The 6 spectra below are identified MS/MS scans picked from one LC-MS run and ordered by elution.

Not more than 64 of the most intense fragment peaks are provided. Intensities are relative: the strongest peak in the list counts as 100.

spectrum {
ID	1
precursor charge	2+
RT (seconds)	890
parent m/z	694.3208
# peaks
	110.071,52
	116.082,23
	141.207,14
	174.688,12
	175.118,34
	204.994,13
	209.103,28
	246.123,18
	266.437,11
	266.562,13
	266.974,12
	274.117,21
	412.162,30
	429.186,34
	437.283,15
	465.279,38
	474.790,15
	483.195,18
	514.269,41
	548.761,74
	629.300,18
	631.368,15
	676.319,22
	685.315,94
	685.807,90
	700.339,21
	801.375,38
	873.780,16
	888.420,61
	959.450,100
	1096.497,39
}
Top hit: QYHASTADGNPAR
Reliability: 0.99
Mass error: -0.4 ppm | Matched intensity: 77% | Protein: Acyl-CoA dehydrogenase family member 11 (AXG93_1543s1150, A0A176VXF5) | Neutral mass: 1386.627 Da
Peak assignments:
110.071,imm(H)
175.118,y1
209.103,internal HA
274.117,b2-H2O
412.162,b3-NH3
429.186,b3
483.195,b4-NH3
514.269,y5
548.761,y11++
629.300,y6
685.315,parent-H2O++
685.807,parent-NH3++
700.339,y7
801.375,y8
888.420,y9
959.450,y10
1096.497,y11

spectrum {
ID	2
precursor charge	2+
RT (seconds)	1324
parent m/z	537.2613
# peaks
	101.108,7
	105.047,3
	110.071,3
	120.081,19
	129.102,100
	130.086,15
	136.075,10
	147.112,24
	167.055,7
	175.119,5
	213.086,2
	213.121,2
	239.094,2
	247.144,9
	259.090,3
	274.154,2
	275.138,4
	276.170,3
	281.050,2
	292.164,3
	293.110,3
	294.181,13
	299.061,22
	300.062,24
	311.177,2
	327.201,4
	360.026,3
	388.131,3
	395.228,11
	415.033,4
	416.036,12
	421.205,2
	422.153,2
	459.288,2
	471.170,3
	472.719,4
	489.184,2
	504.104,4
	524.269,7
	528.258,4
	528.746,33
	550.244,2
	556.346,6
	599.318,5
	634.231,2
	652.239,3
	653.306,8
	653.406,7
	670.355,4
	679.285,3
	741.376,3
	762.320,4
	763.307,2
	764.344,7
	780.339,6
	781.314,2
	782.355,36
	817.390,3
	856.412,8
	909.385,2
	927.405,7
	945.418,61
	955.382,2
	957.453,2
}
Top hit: KYEEETFK
Reliability: 0.99
Mass error: +0.3 ppm | Matched intensity: 71% | Neutral mass: 1072.508 Da
Peak assignments:
101.108,a1
120.081,imm(F)
129.102,y1-H2O
130.086,y1-NH3
136.075,imm(Y)
147.112,y1
259.090,internal EE
274.154,b2-H2O
275.138,b2-NH3
276.170,y2-H2O
292.164,b2
293.110,internal YE
294.181,y2
388.131,internal EEE
395.228,y3
421.205,b3
422.153,internal YEE
489.184,internal EEET
524.269,y4
528.258,parent-H2O++
528.746,parent-NH3++
550.244,b4
653.306,y5
679.285,b5
762.320,b6-H2O
763.307,b6-NH3
764.344,y6-H2O
780.339,b6
782.355,y6
909.385,b7-H2O
927.405,b7
945.418,y7

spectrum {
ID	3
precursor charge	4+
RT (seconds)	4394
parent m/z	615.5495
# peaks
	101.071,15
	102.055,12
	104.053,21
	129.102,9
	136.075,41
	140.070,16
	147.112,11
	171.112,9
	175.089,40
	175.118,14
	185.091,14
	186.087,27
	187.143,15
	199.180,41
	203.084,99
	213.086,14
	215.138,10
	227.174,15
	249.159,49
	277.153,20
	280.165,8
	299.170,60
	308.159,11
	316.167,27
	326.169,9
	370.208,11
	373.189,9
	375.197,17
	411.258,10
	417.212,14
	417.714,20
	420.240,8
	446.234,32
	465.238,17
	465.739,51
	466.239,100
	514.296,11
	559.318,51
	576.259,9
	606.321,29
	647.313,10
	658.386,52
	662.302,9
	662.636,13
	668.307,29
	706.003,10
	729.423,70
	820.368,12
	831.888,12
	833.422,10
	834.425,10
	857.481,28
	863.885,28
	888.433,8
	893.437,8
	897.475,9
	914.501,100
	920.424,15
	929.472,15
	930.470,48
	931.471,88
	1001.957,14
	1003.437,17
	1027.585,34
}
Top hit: ETLIYLSHLDHEDTEQQM(ox)LK
Reliability: 0.90
Mass error: +0.1 ppm | Matched intensity: 17% | Protein: Importin N-terminal domain-containing protein (Mp_7g03970, A0AAF6BVX9) | Neutral mass: 2458.169 Da
Peak assignments:
101.071,imm(Q)
102.055,a1
104.053,imm(M)
129.102,y1-H2O
136.075,imm(Y)
147.112,y1
213.086,b2-H2O
326.169,b3-H2O
576.259,y14+++
668.307,y16+++
706.003,y17+++
820.368,y13++
831.888,y14-CH4SO++
863.885,y14++
888.433,y15-CH4SO++
893.437,y7
920.424,y15++
1001.957,y16++

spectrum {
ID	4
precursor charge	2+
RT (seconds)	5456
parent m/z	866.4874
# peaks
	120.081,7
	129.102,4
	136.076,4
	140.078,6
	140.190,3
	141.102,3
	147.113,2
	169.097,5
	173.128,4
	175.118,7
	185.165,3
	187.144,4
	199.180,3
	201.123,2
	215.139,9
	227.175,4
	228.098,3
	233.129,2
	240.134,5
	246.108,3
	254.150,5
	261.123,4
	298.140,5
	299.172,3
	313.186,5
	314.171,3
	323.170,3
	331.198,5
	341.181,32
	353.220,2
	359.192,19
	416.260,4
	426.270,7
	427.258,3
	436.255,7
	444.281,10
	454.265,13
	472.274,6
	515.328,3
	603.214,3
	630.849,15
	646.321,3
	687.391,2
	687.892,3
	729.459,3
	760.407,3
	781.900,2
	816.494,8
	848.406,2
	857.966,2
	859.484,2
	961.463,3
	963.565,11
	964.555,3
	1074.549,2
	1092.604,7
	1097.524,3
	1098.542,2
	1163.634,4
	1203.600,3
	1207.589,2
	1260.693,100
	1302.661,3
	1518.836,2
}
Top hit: LTGSIPAEFSTLVQIR
Reliability: 0.99
Mass error: +2.1 ppm | Matched intensity: 73% | Protein: Protein kinase domain-containing protein (AXG93_3472s1030, A0A176WMU2) | Neutral mass: 1730.960 Da
Peak assignments:
120.081,imm(F)
141.102,internal PA-CO
169.097,internal PA
173.128,internal SI-CO
175.118,y1
187.144,a2
201.123,internal SI
215.139,b2
228.098,internal TGS-H2O
246.108,internal TGS
254.150,b3-H2O
298.140,internal PAE
331.198,a4
341.181,b4-H2O
359.192,b4
416.260,y3
444.281,a5
454.265,b5-H2O
472.274,b5
515.328,y4
630.849,y11++
687.391,y12++
687.892,y12++ iso1
729.459,y6
816.494,y7
857.966,parent-NH3++
963.565,y8
1092.604,y9
1163.634,y10
1260.693,y11

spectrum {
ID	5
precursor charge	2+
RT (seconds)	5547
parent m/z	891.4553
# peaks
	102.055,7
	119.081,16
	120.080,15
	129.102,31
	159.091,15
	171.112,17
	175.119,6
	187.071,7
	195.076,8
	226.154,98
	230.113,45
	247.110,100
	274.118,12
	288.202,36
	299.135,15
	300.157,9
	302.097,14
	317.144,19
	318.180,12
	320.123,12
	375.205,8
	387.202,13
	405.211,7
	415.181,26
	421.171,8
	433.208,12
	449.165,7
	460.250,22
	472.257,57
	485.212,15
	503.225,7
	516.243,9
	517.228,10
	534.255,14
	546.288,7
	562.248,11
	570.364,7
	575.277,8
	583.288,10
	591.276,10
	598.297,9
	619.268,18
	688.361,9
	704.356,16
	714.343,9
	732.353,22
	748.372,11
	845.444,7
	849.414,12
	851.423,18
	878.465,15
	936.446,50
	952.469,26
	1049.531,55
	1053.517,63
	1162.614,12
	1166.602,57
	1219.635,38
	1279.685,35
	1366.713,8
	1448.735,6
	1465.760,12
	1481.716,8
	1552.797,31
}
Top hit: TQSWLLTTYLDGDLR
Reliability: 0.99
Mass error: -2.0 ppm | Matched intensity: 36% | Protein: Plastid lipid-associated protein/fibrillin conserved domain-containing protein (AXG93_4605s1020, A0A176WNQ1) | Neutral mass: 1780.896 Da
Peak assignments:
159.091,imm(W)
175.119,y1
230.113,b2
288.202,y2
299.135,b3-H2O
317.144,b3
387.202,internal SWL
460.250,y4
485.212,b4-H2O
503.225,b4
575.277,y5
598.297,b5-H2O
688.361,y6
851.423,y7
952.469,y8
1053.517,y9
1166.602,y10
1279.685,y11
1448.735,y12-NH3
1465.760,y12
1552.797,y13

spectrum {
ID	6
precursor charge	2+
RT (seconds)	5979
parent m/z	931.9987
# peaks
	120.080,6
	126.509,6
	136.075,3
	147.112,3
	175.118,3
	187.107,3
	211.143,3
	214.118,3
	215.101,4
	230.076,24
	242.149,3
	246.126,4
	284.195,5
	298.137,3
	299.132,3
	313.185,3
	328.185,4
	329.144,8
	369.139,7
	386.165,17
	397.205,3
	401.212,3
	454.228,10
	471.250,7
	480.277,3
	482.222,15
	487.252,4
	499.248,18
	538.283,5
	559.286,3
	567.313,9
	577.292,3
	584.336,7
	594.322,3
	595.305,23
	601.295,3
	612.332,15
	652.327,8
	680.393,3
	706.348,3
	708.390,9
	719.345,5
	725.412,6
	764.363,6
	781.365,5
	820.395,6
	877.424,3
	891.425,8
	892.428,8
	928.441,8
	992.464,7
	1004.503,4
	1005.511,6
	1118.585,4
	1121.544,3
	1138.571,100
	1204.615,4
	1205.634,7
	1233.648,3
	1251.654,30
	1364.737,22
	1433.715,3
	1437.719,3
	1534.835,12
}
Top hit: DNVGLLLPIFENYLDK
Reliability: 0.98
Mass error: +0.2 ppm | Matched intensity: 72% | Neutral mass: 1861.983 Da
Peak assignments:
120.080,imm(F)
136.075,imm(Y)
147.112,y1
211.143,internal LP
214.118,internal NV
230.076,b2
284.195,internal GLL
329.144,b3
369.139,b4-NH3
386.165,b4
471.250,a5
482.222,b5-NH3
487.252,internal PIFE
499.248,b5
538.283,y4
584.336,a6
594.322,b6-H2O
595.305,b6-NH3
601.295,internal PIFEN
612.332,b6
652.327,y5
708.390,b7-NH3
725.412,b7
781.365,y6
928.441,y7
1121.544,y9-NH3
1138.571,y9
1233.648,y10-H2O
1251.654,y10
1364.737,y11
1534.835,y13

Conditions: In terms of species, the sample is from Marchantia polymorpha. Sample details: run type: fraction series; material: thallus with rhizoids; pooled conditions: Tak-1, Tak-2, Mpfer-1, Mpmri-1; extract: strong cation exchange fractionation; fraction: SCX fraction 8. Peptides were generated by digestion with trypsin. Instrument: Q Exactive Plus; fragmentation: HCD.